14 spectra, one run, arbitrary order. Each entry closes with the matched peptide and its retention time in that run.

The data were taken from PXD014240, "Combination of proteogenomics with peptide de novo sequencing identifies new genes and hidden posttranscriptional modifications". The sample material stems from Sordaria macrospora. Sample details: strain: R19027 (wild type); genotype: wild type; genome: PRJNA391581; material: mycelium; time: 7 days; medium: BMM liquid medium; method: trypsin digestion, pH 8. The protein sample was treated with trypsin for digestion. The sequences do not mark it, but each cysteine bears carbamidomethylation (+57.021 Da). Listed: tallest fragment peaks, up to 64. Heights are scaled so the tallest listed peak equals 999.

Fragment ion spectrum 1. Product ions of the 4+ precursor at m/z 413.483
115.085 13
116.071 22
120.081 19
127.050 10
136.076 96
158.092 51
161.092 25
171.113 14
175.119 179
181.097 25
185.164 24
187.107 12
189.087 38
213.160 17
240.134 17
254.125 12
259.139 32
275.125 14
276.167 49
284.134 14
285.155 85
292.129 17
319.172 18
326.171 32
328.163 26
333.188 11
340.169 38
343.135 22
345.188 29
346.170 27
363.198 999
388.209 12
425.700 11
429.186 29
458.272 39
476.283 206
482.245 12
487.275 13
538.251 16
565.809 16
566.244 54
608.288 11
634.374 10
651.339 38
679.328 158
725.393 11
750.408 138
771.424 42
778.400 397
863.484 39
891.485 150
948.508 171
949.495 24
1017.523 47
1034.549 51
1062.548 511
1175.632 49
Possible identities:
1. YQHHLVIGNLLSTR: very high
Peaks accounted for: 136.08 imm. Y | 158.09 y1-NH3 | 161.09 int. ST-CO | 171.11 int. IG | 175.12 y1 | 185.16 int. LV-CO | 189.09 int. ST | 213.16 int. LV | 259.14 y2-NH3 | 275.13 int. HH | 276.17 y2 | 285.16 int. IGN | 292.13 b2 | 340.17 b5++ | 345.19 y3-H2O | 346.17 y3-NH3 | 363.20 y3 | 388.21 int. HHL | 429.19 b3 | 458.27 y4-H2O | 476.28 y4 | 487.28 int. HHLV | 538.25 a4 | 566.24 b4 | 651.34 a5 | 679.33 b5 | 750.41 a6 | 778.40 b6 | 863.48 a7 | 891.49 b7 | 948.51 b8 | 1034.55 a9 | 1062.55 b9 | 1175.63 b10
RT (min): 41.2

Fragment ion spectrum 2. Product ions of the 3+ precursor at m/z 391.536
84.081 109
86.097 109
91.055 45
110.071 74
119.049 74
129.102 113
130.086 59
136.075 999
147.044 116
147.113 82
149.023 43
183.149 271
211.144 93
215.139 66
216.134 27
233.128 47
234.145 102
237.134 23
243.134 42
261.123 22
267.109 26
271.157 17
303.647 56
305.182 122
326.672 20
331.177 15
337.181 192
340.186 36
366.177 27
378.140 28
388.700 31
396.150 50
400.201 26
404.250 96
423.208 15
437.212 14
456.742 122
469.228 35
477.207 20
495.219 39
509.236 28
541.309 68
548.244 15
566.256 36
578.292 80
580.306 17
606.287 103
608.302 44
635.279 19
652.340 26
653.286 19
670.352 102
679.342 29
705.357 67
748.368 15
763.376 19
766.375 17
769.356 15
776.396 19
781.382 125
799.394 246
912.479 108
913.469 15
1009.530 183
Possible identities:
1. YPLEEHVASK: very high
Peaks accounted for: 84.08 imm. K-NH3 | 86.10 imm. L/I | 110.07 imm. H | 129.10 y1-H2O | 130.09 y1-NH3 | 136.08 imm. Y | 147.11 y1 | 183.15 int. PL-CO | 211.14 int. PL | 215.14 int. LE-CO | 216.13 y2-H2O | 233.13 a2 | 234.15 y2 | 237.13 int. HV | 243.13 int. LE | 261.12 b2 | 267.11 int. EH | 271.16 y5++ | 305.18 y3 | 326.67 y6-H2O++ | 337.18 y9+++ | 340.19 int. PLE | 366.18 int. EHV | 378.14 int. EEH-H2O | 396.15 int. EEH | 400.20 y7++ | 404.25 y4 | 437.21 int. EHVA | 456.74 y8++ | 469.23 int. PLEE | 495.22 int. EEHV | 509.24 int. LEEH | 541.31 y5 | 606.29 int. PLEEH | 652.34 y6-H2O | 670.35 y6 | 705.36 int. PLEEHV | 769.36 b6 | 781.38 y7-H2O | 799.39 y7 | 912.48 y8 | 1009.53 y9
RT (min): 14.4

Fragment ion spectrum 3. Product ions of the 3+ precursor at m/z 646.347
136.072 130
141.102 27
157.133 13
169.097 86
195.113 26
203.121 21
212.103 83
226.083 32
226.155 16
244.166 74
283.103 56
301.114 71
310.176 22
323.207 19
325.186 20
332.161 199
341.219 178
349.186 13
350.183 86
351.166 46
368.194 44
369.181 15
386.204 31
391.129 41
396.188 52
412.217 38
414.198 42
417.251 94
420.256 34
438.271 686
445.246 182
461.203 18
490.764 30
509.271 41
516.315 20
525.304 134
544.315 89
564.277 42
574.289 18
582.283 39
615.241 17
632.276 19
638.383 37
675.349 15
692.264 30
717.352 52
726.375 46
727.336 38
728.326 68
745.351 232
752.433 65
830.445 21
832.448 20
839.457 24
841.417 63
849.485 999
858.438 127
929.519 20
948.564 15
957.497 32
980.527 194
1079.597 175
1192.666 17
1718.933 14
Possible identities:
1. ENGIPAYIVMPNISPPPK: very high
Peaks accounted for: 141.10 int. PA-CO | 169.10 int. PA | 195.11 int. PP | 212.10 int. PN | 226.08 b2-H2O | 226.16 y2-H2O | 244.17 y2 | 283.10 b3-H2O | 301.11 b3 | 323.21 y3-H2O | 325.19 int. PNI | 332.16 int. PAY | 341.22 y3 | 386.20 a4 | 396.19 b4-H2O | 412.22 int. PNIS | 414.20 b4 | 438.27 y4 | 445.25 int. IPAY | 490.76 y9++ | 509.27 int. PNISP | 525.30 y5 | 544.32 int. PAYIV | 564.28 b6-H2O | 582.28 b6 | 638.38 y6 | 717.35 a7 | 727.34 b7-H2O | 728.33 b7-NH3 | 745.35 b7 | 752.43 y7 | 830.45 a8 | 832.45 y8-NH3 | 841.42 b8-NH3 | 849.49 y8 | 858.44 b8 | 957.50 b9 | 980.53 y9 | 1079.60 y10 | 1192.67 y11
RT (min): 79.1

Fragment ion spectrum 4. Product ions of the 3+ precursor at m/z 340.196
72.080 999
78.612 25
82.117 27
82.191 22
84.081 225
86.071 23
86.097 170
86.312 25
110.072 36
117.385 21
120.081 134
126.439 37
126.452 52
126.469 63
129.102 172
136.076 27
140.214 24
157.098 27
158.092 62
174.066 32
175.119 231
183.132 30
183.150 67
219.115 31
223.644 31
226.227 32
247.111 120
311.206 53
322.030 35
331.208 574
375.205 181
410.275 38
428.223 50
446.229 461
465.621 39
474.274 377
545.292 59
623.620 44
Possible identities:
1. KVM(ox)VVDGVR: very high
Peaks accounted for: 72.08 imm. V | 84.08 imm. K-NH3 | 129.10 int. GV-CO | 157.10 int. GV | 158.09 y1-NH3 | 175.12 y1 | 219.12 int. VM(ox)-CO | 247.11 int. VM(ox) | 311.21 b3-CH4SO | 331.21 y3 | 375.21 b3 | 410.28 b4-CH4SO | 428.22 y4-H2O | 474.27 b4
RT (min): 11.6

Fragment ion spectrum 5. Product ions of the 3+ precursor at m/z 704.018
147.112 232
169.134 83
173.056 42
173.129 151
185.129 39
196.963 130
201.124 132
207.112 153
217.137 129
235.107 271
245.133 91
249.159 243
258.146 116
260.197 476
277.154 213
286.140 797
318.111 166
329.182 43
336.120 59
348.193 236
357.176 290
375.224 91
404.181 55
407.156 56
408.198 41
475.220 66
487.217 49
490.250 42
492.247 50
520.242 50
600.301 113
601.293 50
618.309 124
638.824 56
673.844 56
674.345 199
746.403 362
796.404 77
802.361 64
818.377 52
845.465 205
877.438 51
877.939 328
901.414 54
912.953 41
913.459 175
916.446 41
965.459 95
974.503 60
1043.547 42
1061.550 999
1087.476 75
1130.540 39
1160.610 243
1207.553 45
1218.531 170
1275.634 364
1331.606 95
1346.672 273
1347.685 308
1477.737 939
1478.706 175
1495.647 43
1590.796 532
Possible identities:
1. GDIAYLMADVSEVKQDDIK: very high
Peaks accounted for: 147.11 y1 | 173.06 b2 | 185.13 int. IA | 207.11 int. AY-CO | 217.14 int. LM-CO | 235.11 int. AY | 245.13 int. LM | 249.16 int. YL-CO | 258.15 a3 | 260.20 y2 | 277.15 int. YL | 286.14 b3 | 318.11 int. MAD | 329.18 a4 | 348.19 int. IAY | 357.18 b4 | 375.22 y3 | 408.20 int. YLM | 487.22 int. KQDD | 490.25 y4 | 492.25 a5 | 520.24 b5 | 600.30 y5-H2O | 601.29 y5-NH3 | 618.31 y5 | 673.84 y12++ | 746.40 y6 | 845.47 y7 | 877.44 y15++ | 912.95 y16++ | 974.50 y8 | 1043.55 y9-H2O | 1061.55 y9 | 1160.61 y10 | 1275.63 y11 | 1346.67 y12 | 1347.69 y12 isotope | 1477.74 y13 | 1590.80 y14
RT (min): 66.7

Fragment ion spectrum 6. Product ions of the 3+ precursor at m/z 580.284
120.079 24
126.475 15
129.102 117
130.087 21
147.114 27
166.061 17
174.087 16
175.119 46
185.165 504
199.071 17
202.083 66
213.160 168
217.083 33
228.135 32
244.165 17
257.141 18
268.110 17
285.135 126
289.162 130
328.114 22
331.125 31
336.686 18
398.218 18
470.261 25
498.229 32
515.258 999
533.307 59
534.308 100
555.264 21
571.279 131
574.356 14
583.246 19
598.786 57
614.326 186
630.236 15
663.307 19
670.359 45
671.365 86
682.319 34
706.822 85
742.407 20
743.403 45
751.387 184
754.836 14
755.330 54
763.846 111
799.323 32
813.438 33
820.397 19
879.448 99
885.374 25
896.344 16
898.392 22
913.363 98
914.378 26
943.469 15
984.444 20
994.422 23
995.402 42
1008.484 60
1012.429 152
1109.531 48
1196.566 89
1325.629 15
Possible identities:
1. VLNSESTEQHVPENR: very high
Peaks accounted for: 174.09 int. NS-CO | 175.12 y1 | 185.17 a2 | 199.07 int. SE-H2O | 202.08 int. NS | 213.16 b2 | 217.08 int. SE | 228.14 int. LN | 289.16 y2 | 331.13 int. NSE | 498.23 y4-NH3 | 515.26 y4 | 555.26 y9++ | 598.79 y10++ | 614.33 y5 | 663.31 y11++ | 706.82 y12++ | 751.39 y6 | 754.84 y13-H2O++ | 755.33 y13-NH3++ | 763.85 y13++ | 820.40 y14++ | 879.45 y7 | 1008.48 y8 | 1109.53 y9 | 1196.57 y10
RT (min): 12.2

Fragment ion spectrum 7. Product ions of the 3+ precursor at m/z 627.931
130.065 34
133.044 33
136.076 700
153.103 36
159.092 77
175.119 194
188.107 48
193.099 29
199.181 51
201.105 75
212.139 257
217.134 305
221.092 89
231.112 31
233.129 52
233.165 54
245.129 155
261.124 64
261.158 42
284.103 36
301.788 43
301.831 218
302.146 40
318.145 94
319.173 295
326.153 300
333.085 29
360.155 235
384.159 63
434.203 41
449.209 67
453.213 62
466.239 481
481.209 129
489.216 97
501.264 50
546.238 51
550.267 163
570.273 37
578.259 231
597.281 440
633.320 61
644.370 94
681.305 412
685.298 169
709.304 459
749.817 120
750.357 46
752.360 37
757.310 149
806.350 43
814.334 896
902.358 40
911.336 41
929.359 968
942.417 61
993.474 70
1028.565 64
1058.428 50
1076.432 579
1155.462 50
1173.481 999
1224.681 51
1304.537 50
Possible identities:
1. YGYPPMPFDGCMFGSR: very high
Peaks accounted for: 133.04 imm. C(cam) | 136.08 imm. Y | 175.12 y1 | 193.10 a2 | 221.09 b2 | 233.13 int. YP-CO | 245.13 y2-NH3 | 261.12 int. YP | 302.15 y3-NH3 | 318.15 int. GYP | 319.17 y3 | 326.15 int. PPM | 333.09 int. DGC | 360.16 int. PFD | 384.16 b3 | 449.21 y4-NH3 | 453.21 a4 | 466.24 y4 | 481.21 b4 | 489.22 int. YPPM | 550.27 a5 | 570.27 int. PPMPF | 578.26 b5 | 597.28 y5 | 681.31 a6 | 685.30 int. PPMPFD | 709.30 b6 | 749.82 y13++ | 757.31 y6 | 806.35 b7 | 814.33 y7 | 929.36 y8 | 1058.43 y9-H2O | 1076.43 y9 | 1155.46 y10-H2O | 1173.48 y10 | 1304.54 y11
RT (min): 78.0

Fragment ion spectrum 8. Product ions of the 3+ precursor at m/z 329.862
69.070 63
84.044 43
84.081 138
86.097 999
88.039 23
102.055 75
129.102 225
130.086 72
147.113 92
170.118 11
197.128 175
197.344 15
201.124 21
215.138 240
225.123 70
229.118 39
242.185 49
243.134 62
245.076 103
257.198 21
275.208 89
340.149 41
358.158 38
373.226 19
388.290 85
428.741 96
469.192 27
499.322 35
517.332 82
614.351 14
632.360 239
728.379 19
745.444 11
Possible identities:
1. IELDELKK: very high
Peaks accounted for: 84.04 imm. E-H2O | 84.08 imm. K-NH3 | 86.10 imm. L/I | 88.04 imm. D | 102.06 imm. E | 129.10 y1-H2O | 130.09 y1-NH3 | 147.11 y1 | 201.12 int. LD-CO | 215.14 a2 | 225.12 b2-H2O | 229.12 int. LD | 242.19 int. LK | 243.13 b2 | 245.08 int. DE | 257.20 y2-H2O | 275.21 y2 | 340.15 int. ELD-H2O | 358.16 int. ELD | 373.23 y6++ | 388.29 y3 | 428.74 y7-H2O++ | 499.32 y4-H2O | 517.33 y4 | 614.35 y5-H2O | 632.36 y5 | 745.44 y6
RT (min): 24.7

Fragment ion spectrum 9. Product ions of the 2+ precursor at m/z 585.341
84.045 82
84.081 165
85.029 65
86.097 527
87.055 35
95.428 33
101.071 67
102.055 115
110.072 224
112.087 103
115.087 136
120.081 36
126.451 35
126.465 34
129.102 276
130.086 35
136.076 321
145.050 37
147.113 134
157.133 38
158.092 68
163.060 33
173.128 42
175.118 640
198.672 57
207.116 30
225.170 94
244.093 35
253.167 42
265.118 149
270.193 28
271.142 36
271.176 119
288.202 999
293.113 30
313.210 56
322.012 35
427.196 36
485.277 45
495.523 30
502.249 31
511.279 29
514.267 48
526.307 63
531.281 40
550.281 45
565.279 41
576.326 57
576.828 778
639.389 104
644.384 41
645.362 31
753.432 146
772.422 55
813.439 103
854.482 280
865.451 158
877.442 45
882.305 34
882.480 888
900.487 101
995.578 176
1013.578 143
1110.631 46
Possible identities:
1. RLQQLNELR: very high
Peaks accounted for: 84.05 imm. E-H2O | 86.10 imm. L/I | 87.06 imm. N | 101.07 imm. Q | 102.06 imm. E | 112.09 imm. R-NH3 | 158.09 y1-NH3 | 175.12 y1 | 244.09 int. NE | 253.17 b2-NH3 | 270.19 b2 | 271.18 y2-NH3 | 288.20 y2 | 514.27 y4-NH3 | 526.31 b4 | 531.28 y4 | 576.33 precursor-H2O++ | 576.83 precursor-NH3++ | 639.39 b5 | 644.38 y5 | 753.43 b6 | 772.42 y6 | 854.48 a7 | 865.45 b7-NH3 | 882.48 b7 | 900.49 y7 | 995.58 b8 | 1013.58 y8
RT (min): 17.9

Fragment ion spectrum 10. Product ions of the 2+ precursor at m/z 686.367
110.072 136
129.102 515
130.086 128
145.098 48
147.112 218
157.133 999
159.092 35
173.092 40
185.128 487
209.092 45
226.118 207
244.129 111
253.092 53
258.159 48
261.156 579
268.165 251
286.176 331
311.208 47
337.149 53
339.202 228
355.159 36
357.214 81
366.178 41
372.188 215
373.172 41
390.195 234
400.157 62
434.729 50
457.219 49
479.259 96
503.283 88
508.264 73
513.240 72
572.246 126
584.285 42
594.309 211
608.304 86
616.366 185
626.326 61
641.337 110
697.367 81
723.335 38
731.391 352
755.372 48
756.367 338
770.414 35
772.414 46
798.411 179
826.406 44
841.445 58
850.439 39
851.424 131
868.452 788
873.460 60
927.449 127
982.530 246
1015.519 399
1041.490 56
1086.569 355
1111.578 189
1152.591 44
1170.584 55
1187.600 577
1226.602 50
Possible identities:
1. AITAFHDLIENK: very high
Peaks accounted for: 110.07 imm. H | 129.10 y1-H2O | 130.09 y1-NH3 | 145.10 int. TA-CO | 147.11 y1 | 157.13 a2 | 173.09 int. TA | 185.13 b2 | 244.13 y2-NH3 | 253.09 int. HD | 261.16 y2 | 268.17 b3-H2O | 286.18 b3 | 339.20 b4-H2O | 357.21 b4 | 366.18 int. HDL | 372.19 y3-H2O | 373.17 y3-NH3 | 390.20 y3 | 434.73 y7++ | 457.22 int. TAFH | 479.26 int. HDLI | 503.28 y4 | 508.26 y8++ | 594.31 y10++ | 616.37 y5 | 641.34 b6 | 731.39 y6 | 756.37 b7 | 850.44 y7-H2O | 851.42 y7-NH3 | 868.45 y7 | 982.53 b9 | 1015.52 y8 | 1086.57 y9 | 1111.58 b10 | 1170.58 y10-NH3 | 1187.60 y10
RT (min): 43.9

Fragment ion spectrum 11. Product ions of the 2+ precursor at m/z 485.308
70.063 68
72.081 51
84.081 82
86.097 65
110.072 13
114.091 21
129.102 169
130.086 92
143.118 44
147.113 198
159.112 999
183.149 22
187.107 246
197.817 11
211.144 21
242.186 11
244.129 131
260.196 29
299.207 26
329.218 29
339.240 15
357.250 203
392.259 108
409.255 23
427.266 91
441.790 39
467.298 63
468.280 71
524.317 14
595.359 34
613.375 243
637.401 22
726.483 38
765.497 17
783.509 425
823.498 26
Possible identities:
1. SVGLKQPLK: very high
Peaks accounted for: 70.06 imm. P | 72.08 imm. V | 84.08 imm. K-NH3 | 86.10 imm. L/I | 129.10 y1-H2O | 130.09 y1-NH3 | 147.11 y1 | 159.11 a2 | 183.15 int. PL-CO | 187.11 b2 | 211.14 int. PL | 242.19 y2-H2O | 244.13 b3 | 260.20 y2 | 299.21 int. GLK | 339.24 y3-H2O | 357.25 y3 | 392.26 y7++ | 427.27 int. GLKQ | 441.79 y8++ | 467.30 b5-H2O | 468.28 b5-NH3 | 595.36 b6-H2O | 613.38 b6 | 726.48 y6 | 783.51 y7 | 823.50 b8
RT (min): 11.4

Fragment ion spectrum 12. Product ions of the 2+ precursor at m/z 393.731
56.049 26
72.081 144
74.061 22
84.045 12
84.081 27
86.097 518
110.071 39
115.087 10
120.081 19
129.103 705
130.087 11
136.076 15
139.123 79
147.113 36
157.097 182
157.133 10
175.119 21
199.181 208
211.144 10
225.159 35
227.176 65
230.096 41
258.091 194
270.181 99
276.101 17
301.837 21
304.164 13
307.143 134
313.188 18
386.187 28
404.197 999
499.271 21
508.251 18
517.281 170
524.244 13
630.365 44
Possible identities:
1. GVIIPCK: very high
Peaks accounted for: 72.08 imm. V | 84.08 imm. K-NH3 | 86.10 imm. L/I | 129.10 a2 | 130.09 y1-NH3 | 147.11 y1 | 157.10 b2 | 199.18 int. II-CO | 211.14 int. IP | 227.18 int. II | 230.10 int. PC-CO | 258.09 int. PC | 270.18 b3 | 307.14 y2 | 386.19 y3-H2O | 404.20 y3 | 499.27 y4-H2O | 517.28 y4 | 630.37 y5
RT (min): 23.4

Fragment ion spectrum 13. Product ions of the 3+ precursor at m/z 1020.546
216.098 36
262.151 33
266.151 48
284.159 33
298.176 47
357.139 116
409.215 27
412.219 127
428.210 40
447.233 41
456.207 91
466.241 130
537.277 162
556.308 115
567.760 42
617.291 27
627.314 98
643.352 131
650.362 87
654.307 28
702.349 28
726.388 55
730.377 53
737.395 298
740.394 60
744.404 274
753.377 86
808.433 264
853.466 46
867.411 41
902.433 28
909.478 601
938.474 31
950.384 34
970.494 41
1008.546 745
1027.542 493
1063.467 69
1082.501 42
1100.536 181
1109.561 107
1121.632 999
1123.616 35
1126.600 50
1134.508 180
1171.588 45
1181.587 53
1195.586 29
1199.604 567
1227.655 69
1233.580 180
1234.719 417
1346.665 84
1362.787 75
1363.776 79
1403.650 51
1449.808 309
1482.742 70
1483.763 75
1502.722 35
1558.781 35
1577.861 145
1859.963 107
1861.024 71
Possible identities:
1. GGFGKPVTPGSDVPSVQSQIIVTASIAGFSR: very high
Peaks accounted for: 216.10 int. QS | 262.15 y2 | 266.15 int. VPS-H2O | 284.16 int. VPS | 298.18 int. PVT | 357.14 int. PGSD | 409.22 y3 | 412.22 int. PSVQ | 447.23 b5 | 456.21 int. PGSDV | 466.24 y4 | 537.28 y5 | 643.35 b7 | 650.36 y6 | 726.39 b8-H2O | 737.40 y7 | 744.40 b8 | 808.43 y8 | 909.48 y9 | 1008.55 y10 | 1100.54 b12 | 1121.63 y11 | 1126.60 b23++ | 1181.59 b13-H2O | 1199.60 b13 | 1234.72 y12 | 1362.79 y13 | 1449.81 y14 | 1577.86 y15 | 1861.02 y18
RT (min): 79.2

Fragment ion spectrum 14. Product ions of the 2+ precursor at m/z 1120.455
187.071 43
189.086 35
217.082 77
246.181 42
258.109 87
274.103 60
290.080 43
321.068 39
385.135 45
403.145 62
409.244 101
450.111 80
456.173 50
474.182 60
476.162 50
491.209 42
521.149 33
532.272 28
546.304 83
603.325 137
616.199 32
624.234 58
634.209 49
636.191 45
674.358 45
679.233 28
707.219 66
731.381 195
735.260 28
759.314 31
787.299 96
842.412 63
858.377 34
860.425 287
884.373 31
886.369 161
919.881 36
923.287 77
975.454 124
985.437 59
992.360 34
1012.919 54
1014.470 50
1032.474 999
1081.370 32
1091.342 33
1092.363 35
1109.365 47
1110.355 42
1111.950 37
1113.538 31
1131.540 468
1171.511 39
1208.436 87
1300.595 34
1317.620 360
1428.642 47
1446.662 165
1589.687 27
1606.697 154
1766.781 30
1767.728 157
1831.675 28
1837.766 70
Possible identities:
1. SEGEACCEWVGDEGAGHYVK: very high
Peaks accounted for: 187.07 int. EG | 189.09 a2 | 217.08 b2 | 246.18 y2 | 258.11 int. GEA | 274.10 b3 | 290.08 int. CE | 321.07 int. CC | 385.14 b4-H2O | 403.15 b4 | 409.24 y3 | 450.11 int. CCE | 456.17 b5-H2O | 474.18 b5 | 476.16 int. CEW | 521.15 int. EACC | 546.30 y4 | 603.33 y5 | 616.20 b6-H2O | 634.21 b6 | 636.19 int. CCEW | 674.36 y6 | 731.38 y7 | 842.41 y8-H2O | 860.43 y8 | 923.29 b8 | 975.45 y9 | 1014.47 y10-H2O | 1032.47 y10 | 1081.37 a9 | 1109.37 b9 | 1111.95 precursor-NH3++ | 1113.54 y11-H2O | 1131.54 y11 | 1208.44 b10 | 1300.60 y12-NH3 | 1317.62 y12 | 1428.64 y13-H2O | 1446.66 y13 | 1606.70 y14 | 1831.68 b17 | 1837.77 y16
RT (min): 34.9